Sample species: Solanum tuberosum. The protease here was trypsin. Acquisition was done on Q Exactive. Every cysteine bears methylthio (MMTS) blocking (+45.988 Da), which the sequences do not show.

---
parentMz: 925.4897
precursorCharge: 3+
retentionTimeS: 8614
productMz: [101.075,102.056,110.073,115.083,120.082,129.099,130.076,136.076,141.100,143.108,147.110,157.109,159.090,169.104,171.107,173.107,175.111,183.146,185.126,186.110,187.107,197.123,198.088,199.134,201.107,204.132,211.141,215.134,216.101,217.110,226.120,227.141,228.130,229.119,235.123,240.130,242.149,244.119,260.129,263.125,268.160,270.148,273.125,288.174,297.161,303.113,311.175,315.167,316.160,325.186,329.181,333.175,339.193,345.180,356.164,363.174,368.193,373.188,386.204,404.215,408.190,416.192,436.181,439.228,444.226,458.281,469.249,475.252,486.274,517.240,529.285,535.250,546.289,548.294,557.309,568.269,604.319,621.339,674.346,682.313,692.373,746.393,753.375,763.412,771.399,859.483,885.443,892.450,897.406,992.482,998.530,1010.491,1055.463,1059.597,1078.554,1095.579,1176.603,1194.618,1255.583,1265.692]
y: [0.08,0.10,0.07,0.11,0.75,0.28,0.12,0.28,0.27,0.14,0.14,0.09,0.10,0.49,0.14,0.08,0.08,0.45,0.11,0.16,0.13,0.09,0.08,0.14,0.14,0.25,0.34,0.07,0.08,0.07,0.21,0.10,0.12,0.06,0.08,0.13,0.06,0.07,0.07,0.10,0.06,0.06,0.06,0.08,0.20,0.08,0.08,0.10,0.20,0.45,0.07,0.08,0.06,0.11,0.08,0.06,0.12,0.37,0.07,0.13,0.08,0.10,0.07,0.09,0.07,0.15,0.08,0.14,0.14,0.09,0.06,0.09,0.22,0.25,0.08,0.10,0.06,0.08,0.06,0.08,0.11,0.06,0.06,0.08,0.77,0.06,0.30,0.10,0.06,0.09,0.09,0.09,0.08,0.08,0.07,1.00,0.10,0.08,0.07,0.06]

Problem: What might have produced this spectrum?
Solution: GSAGYVFNTILAPAFGLPLNPQAAAEGK
Confidence: high, 99%
Competing matches: none

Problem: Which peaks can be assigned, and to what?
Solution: 1095.579 is y11; 771.399 is y8; 120.082 is imm(F); 325.186 is internal PLN; 373.188 is internal PAFG; 885.443 is y9; 136.076 is imm(Y); 548.294 is y11²⁺; 204.132 is y2; 546.289 is y6; 226.120 is internal PQ; 475.252 is y5; 147.110 is y1; 486.274 is internal PAFGL; 187.107 is y2-NH3; 404.215 is y4; 368.193 is internal PQAA; 568.269 is internal PQAAAE; 1176.603 is b12-H2O; 315.167 is y3-H2O; 102.056 is imm(E); 439.228 is internal PQAAA; 998.530 is y10; 535.250 is b6; 517.240 is b6-H2O; 1010.491 is b10; 992.482 is b10-H2O; 1194.618 is b12; 682.313 is b7; 621.339 is internal PLNPQA; 216.101 is b3; 198.088 is b3-H2O; 408.190 is a5; 333.175 is y3; 386.204 is y8²⁺; 1078.554 is y11-NH3; 436.181 is b5; 329.181 is internal NTI; 1265.692 is y13; 897.406 is b9; 674.346 is y7; 229.119 is y5-H2O²⁺

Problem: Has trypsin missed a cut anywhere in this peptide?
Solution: None.

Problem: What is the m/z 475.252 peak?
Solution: m/z 475.252 is assigned as y5, that is, the last 5 residues (AAEGK), charge 1+.

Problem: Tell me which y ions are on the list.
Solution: y1, y2, y3, y4, y5, y6, y7, y8, y9, y10, y11 and y13.